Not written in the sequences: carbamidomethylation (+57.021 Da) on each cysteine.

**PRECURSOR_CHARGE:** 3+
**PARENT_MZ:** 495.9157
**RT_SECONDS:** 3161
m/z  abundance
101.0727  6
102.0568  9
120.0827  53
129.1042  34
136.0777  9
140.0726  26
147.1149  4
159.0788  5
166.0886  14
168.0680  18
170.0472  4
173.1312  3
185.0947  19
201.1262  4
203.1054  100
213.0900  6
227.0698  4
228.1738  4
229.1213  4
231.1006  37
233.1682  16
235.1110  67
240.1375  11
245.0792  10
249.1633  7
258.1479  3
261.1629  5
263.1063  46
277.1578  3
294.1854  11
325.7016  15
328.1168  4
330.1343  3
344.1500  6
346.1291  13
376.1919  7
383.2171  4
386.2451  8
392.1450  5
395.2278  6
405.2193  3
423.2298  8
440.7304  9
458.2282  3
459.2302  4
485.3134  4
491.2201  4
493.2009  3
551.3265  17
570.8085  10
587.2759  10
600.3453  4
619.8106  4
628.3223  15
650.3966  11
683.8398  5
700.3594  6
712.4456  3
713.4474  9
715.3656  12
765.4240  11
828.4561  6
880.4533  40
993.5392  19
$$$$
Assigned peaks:
166.0886	y1 +F
294.1854	y2 +K
423.2298	y3 +E
551.3265	y4 +K
650.3966	y5 +V
325.7016	y5²⁺
765.4240	y6 +D
383.2171	y6²⁺
880.4533	y7 +D
440.7304	y7²⁺
993.5392	y8 +I
570.8085	y9²⁺ +F
628.3223	y10²⁺ +D
231.1006	b2 +TE
346.1291	b3 +D
493.2009	b4 +F
277.1578	y2-NH3
405.2193	y3-H2O
619.8106	y10-NH3²⁺
683.8398	y11-H2O²⁺
213.0900	b2-H2O
328.1168	b3-H2O
203.1054	a2
201.1262	ID-CO internal
227.0698	ED-H2O internal
228.1738	VK internal
229.1213	ID internal
233.1682	FI-CO internal
235.1110	DF-CO internal
240.1375	KE-H2O internal
245.0792	ED internal
258.1479	KE internal
261.1629	FI internal
263.1063	DF internal
330.1343	DDV internal
344.1500	IDD internal
376.1919	DFI internal
386.2451	KEK internal
458.2282	DDVK internal
485.3134	VKEK internal
491.2201	DFID internal
102.0568	imm E
120.0827	imm F
Peptide call: TEDFIDDVKEKF
P(correct): 99%
PTMs: none
Molecular formula: C67H100N14O24
Error: +14.6 ppm
Precursor neutral mass: 1484.725 Da
Order not shown by the fragments: T1-E2

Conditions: Sample conditions: material: bacterial cells; medium: meat simulation medium; time: exponential growth phase. Peptides were generated by digestion with trypsin. The measurements used Q Exactive HF-X as the mass spectrometer and HCD for fragmentation.